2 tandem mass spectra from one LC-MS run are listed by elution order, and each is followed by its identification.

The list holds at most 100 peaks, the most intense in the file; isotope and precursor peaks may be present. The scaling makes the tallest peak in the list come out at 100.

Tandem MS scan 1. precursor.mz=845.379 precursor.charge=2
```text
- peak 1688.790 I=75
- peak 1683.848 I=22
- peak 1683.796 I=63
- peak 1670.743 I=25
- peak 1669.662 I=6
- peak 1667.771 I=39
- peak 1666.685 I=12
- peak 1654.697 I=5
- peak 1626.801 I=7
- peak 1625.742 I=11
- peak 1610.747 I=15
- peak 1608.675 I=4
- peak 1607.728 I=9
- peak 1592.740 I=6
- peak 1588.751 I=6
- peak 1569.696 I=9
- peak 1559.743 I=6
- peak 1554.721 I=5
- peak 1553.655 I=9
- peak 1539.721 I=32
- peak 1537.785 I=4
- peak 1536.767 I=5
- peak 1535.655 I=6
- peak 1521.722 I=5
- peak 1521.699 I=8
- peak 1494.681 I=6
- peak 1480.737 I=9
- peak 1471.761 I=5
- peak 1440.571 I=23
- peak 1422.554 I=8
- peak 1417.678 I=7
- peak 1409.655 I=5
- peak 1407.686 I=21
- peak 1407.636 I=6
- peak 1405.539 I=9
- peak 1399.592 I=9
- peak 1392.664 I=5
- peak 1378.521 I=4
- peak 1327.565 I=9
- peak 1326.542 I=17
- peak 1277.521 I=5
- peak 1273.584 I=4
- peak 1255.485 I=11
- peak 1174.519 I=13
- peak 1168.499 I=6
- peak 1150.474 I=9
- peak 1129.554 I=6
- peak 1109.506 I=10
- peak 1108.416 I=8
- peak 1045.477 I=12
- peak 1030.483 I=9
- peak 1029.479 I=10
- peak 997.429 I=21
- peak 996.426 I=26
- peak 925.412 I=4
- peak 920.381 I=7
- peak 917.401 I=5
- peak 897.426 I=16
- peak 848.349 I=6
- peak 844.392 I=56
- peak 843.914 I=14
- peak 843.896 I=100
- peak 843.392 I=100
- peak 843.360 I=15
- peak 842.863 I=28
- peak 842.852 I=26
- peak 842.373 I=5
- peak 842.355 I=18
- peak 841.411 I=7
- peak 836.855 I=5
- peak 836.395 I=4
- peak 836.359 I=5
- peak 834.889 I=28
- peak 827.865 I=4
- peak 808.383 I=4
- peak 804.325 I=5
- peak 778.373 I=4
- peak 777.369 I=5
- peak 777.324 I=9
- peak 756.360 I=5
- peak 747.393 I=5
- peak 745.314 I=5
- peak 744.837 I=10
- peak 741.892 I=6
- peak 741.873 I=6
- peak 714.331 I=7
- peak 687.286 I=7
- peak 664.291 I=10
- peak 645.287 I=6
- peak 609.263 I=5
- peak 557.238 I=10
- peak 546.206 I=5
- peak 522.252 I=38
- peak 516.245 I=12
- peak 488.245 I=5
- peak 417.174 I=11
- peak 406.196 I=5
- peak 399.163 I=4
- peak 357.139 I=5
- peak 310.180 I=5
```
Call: SNTNVEM[Oxidation]GATFPDYK 90%
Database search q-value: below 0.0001
Peak labels:
310.18,y2
399.16,b4-H2O
417.17,b4
516.25,b5
522.25,y4
645.29,b6
744.84,y13++
836.36,precursor-H2O++
836.86,precursor-H2O++ isotope
841.41,y7
920.38,b9
1045.48,y9
1150.47,b11-H2O
1168.50,b11
1174.52,y10
1273.58,y11

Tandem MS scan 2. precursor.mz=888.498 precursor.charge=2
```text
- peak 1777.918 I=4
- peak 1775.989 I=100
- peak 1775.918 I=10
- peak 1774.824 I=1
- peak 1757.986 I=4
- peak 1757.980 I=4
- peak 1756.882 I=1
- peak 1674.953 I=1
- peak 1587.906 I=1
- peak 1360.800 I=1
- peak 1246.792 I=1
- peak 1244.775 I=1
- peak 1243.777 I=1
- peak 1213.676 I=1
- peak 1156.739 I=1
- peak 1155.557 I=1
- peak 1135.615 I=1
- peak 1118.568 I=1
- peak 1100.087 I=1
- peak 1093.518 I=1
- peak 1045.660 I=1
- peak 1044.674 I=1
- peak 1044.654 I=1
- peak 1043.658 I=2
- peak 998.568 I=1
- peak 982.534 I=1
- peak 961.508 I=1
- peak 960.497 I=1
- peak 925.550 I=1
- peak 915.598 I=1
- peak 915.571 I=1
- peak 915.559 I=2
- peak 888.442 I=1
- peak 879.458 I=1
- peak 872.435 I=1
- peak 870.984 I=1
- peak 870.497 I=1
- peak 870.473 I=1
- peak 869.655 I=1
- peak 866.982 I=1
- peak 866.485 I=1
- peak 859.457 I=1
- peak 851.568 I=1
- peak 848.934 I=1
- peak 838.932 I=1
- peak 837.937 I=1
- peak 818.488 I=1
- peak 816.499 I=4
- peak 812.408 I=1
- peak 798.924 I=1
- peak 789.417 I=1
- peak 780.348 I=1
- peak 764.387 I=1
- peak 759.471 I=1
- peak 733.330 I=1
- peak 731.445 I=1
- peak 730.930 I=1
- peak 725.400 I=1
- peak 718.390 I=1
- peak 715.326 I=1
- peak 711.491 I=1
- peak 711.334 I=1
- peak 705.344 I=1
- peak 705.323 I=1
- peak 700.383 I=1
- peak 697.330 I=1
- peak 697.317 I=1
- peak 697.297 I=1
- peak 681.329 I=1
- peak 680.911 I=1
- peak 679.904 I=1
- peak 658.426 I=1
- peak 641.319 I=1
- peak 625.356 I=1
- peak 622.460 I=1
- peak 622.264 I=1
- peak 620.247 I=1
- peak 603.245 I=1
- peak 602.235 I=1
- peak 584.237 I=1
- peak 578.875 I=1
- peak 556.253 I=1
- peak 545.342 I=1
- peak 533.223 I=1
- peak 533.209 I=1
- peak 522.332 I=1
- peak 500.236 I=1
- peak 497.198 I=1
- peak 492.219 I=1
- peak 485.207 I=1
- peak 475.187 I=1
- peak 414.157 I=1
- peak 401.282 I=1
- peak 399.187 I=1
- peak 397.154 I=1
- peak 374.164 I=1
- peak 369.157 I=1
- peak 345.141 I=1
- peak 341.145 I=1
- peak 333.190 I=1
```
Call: TSQTDSIKVGTIIVGTR 90%
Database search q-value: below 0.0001; Species: Chryseobacterium nematophagum
Peak labels:
333.19,y3
522.33,y10++
533.22,b5
545.34,y5
578.88,y11++
602.24,b6-H2O
620.25,b6
658.43,y6
679.90,y13++
705.34,a7
715.33,b7-H2O
733.33,b7
759.47,y7
816.50,y8
915.56,y9
960.50,b9
961.51,b9 isotope
1043.66,y10
1044.65,y10 isotope
1045.66,y10 2nd isotope
1118.57,b11
1156.74,y11
1243.78,y12
1244.78,y12 isotope
1587.91,y15
1674.95,y16
1775.99,precursor

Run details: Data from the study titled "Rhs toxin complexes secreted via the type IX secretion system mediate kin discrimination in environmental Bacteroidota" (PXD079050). The sample originates from Chryseobacterium nematophagum. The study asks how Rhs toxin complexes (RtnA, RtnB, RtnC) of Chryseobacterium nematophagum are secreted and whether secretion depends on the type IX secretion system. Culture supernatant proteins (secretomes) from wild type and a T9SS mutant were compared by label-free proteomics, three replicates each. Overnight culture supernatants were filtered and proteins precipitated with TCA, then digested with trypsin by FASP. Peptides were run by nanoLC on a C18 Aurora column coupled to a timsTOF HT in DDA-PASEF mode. Recorded for this sample: material: culture supernatant (secreted proteins); genotype: wild type; time: overnight culture; extract: TCA precipitation. The protein sample was treated with trypsin for digestion. Acquisition was done on timsTOF HT.